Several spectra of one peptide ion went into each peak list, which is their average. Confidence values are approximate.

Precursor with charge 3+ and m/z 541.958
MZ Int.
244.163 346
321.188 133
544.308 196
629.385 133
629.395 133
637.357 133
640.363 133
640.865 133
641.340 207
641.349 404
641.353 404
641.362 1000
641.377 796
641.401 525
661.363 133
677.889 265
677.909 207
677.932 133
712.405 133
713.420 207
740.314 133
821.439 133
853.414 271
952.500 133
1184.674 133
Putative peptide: EITPPVSSTAPATGAPK - 0.90
Modifications: none
Intensity explained: 32%
Cleavages seen: 6 of 16
Order taken from the database: E1-T3, P4-V6, S7-T9, A12-A15, P16-K17
Peak identities:
- 244.163: y2
- 321.188: y7++
- 544.308: y6
- 637.357: b6
- 640.865: y14++
- 641.362: y7
- 712.405: y8

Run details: Sample source (organism): Zea mays. Fragmentation | CID.